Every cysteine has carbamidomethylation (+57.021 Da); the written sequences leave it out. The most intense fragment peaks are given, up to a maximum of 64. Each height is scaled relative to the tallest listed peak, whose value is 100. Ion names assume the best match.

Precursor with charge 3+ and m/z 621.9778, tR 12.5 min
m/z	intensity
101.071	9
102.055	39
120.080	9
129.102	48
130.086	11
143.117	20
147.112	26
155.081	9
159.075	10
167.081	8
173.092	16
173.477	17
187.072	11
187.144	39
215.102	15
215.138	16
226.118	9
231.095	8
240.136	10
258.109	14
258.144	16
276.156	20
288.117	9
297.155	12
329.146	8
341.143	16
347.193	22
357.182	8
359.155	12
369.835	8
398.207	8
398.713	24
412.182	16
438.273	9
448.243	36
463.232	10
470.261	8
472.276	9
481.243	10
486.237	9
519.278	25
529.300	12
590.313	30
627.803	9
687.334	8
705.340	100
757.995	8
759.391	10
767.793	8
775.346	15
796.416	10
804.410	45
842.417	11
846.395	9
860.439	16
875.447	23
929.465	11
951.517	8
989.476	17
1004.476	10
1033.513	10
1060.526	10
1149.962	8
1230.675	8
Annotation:
mz,ion
102.06,immonium E
129.10,y1-H2O+
130.09,y1-NH3+
147.11,y1+
155.08,int AT-H2O
159.08,int GE-CO
173.09,int AT
187.07,int GE
187.14,a2+
215.10,int VD
215.14,b2+
258.11,int DAA
258.14,y2-H2O+
276.16,y2+
288.12,int GET
347.19,y3+
359.16,int DAAT
448.24,y4+
486.24,b9-H2O++
519.28,y5+
529.30,b5+
590.31,y6+
687.33,y7-H2O+
705.34,y7+
759.39,b7+
804.41,y8+
842.42,b8-H2O+
860.44,b8+
875.45,y9+
989.48,b9+
1004.48,y10+
1060.53,b10+
Hits:
* TLKGETT[Formyl]TEAVDAATAEK [45%]
* TLKGET[Formyl]TTEAVDAATAEK [40%]
Protein's organism: Streptococcus sp.

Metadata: Sample origin: Homo sapiens. Sample details: strain: MCF-7; material: cells; health: breast cancer cell line; extract: anti-Flag affinity purification. Protein digestion was performed with trypsin. Spectra were recorded on Q Exactive using HCD fragmentation.